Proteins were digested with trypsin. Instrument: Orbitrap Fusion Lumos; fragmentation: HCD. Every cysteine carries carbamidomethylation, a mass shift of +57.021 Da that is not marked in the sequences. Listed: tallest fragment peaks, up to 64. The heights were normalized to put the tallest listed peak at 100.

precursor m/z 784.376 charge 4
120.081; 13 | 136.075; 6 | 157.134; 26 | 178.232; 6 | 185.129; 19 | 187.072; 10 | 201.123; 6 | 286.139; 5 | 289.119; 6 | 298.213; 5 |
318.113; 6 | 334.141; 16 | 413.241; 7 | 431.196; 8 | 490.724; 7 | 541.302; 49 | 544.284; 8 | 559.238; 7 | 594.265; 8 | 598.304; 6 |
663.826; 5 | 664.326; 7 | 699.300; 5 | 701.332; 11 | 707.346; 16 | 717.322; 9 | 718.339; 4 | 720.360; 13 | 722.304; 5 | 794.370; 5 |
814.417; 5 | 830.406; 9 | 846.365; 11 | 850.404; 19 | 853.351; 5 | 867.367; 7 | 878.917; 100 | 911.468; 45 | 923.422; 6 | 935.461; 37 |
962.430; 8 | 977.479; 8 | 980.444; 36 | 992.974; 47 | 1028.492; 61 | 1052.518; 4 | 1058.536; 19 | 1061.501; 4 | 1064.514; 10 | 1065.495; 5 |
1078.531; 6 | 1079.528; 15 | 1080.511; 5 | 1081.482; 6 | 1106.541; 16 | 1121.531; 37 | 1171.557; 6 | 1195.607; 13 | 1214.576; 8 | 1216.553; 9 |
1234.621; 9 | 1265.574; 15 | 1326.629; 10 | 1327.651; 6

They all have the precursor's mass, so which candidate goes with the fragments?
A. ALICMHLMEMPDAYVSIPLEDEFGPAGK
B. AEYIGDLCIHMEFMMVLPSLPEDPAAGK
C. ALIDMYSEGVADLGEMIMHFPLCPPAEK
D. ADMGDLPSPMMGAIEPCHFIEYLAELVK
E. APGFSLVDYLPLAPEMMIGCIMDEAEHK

The peptide is ALIDMYSEGVADLGEMIMHFPLCPPAEK (C). Ion types: b and y; matched: 2 for A, 0 for B, 26 for C, 3 for D and 1 for E.

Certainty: almost certain, 99%
Fragment annotation: 120.08 = immonium F, 136.08 = immonium Y, 157.13 = a2, 185.13 = b2, 187.07 = EG internal, 286.14 = EGV internal, 298.21 = b3, 318.11 = GEM internal, 413.24 = b4, 431.20 = LGEM internal, 541.30 = y5, 544.28 = b5, 598.30 = y10++, 663.83 = y11++, 664.33 = y11++ isotope, 701.33 = y6, 707.35 = b6, 720.36 = y12++, 794.37 = b7, 814.42 = y7, 850.40 = y14++, 878.92 = y15++, 911.47 = y8, 923.42 = b8, 935.46 = y16++, 962.43 = b9-H2O, 980.44 = b9, 992.97 = y17++, 1028.49 = y18++, 1058.54 = y9, 1061.50 = b10-H2O, 1106.54 = y20++, 1195.61 = y10, 1214.58 = y22++, 1265.57 = b12, 1326.63 = y11